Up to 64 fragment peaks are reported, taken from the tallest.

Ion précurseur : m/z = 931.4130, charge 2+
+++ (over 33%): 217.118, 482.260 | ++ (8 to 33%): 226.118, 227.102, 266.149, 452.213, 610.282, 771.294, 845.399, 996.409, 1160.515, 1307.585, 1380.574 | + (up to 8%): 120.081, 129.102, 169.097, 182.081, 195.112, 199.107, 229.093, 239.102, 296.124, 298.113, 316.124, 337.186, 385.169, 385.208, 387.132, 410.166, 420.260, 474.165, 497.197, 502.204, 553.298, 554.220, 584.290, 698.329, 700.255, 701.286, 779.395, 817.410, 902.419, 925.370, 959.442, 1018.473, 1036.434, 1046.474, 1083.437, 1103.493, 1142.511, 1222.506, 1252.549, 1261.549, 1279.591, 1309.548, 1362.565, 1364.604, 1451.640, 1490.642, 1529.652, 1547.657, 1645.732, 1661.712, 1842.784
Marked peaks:
- 217.12: y2 +PT
- 385.21: y4 +PA
- 482.26: y5 +P
- 553.30: y6 +A
- 779.40: y8 +PE
- 1252.55: y12
- 385.17: b4
- 610.28: b6 +PQ
- 996.41: b9 +PEC[Carbamidomethyl]
- 1083.44: b10 +S
- 1380.57: b13 +PEA
- 199.11: y2-H2O
- 1362.57: b13-H2O
- 169.10: int(AP)
- 195.11: int(PP)
- 226.12: int(PQ)
- 227.10: int(PE)
- 266.15: int(APP)
- 337.19: int(APPA)
- 387.13: int(PEC[Carbamidomethyl])
- 452.21: int(PEPQ)
- 474.17: int(PEC[Carbamidomethyl]S)
- 700.26: int(PEC[Carbamidomethyl]SPE)
Proposed peptides:
1. ASPEPQPEC[Carbamidomethyl]SPEAPPAPT (good)
Molecular formula: C79H120N20O30S
Share of listed intensity explained: 63%
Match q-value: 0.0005
Protein: Myristoylated alanine-rich C-kinase substrate (Marcks, P26645)
Position in protein: 290-307
Taxon: Mus musculus
Observed mass: 1860.811 Da

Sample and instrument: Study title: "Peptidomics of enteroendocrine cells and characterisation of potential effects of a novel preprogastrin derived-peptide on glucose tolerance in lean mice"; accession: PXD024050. Derived from Mus musculus. The samples were not digested with a protease. Note that the instrument was Q Exactive.